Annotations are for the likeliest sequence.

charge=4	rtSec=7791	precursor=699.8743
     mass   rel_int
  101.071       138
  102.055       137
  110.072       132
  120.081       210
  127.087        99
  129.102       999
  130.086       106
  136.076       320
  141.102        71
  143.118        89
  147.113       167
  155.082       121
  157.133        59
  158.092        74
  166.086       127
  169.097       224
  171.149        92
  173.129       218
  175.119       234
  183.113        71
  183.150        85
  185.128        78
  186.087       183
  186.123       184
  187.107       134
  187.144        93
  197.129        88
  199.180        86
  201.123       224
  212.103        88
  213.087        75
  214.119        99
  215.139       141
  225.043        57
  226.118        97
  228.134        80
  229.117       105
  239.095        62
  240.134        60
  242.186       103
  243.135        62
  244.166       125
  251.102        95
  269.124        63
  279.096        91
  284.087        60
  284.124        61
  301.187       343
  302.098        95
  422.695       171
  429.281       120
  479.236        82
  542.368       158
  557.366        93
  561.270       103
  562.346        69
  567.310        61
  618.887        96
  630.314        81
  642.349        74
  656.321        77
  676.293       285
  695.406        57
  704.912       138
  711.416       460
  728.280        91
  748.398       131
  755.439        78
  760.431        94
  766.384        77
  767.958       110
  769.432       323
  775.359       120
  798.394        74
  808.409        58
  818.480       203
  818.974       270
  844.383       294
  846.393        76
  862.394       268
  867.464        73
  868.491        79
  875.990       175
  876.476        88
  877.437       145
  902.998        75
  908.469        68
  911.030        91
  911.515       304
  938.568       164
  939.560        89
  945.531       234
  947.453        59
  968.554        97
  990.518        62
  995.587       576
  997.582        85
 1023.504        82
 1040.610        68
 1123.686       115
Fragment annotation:
102.055,imm E
129.102,y1-H2O
130.086,y1-NH3
147.113,y1
226.118,int. GPA
244.166,y2
284.087,int. EGD-H2O
301.187,y3
302.098,int. EGD
422.695,b8-H2O²⁺
429.281,y4
479.236,b9-H2O²⁺
542.368,y5
561.270,b5
562.346,y11²⁺
618.887,y12²⁺
630.314,b12²⁺
676.293,b6
704.912,y14²⁺
760.431,y15-H2O²⁺
769.432,y15²⁺
775.359,b7
798.394,b8-CH4SO
818.974,y16²⁺
844.383,b8-H2O
862.394,b8
875.990,y17²⁺
902.998,y18-NH3²⁺
911.515,y18²⁺
938.568,y9
995.587,y10
1123.686,y11
Rank 1: M[Oxidation]KGEVDVSLANVEGDLKGPALDIKGPK
Probability correct: 0.99
Mass error: -2.1 ppm | Backbone bonds with an ion: 18 of 26 | Neutral mass: 2795.468 Da | Residues the ladder does not order: M1-V5, G14-D15, P19-D22

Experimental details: Source species: Homo sapiens. Recorded for this sample: material: peripheral blood mononuclear cells; treatment: untreated control; extract: nuclear proteins; method: Q Exactive LC-MS/MS. Cleaved with trypsin. Which fragmentation method? HCD.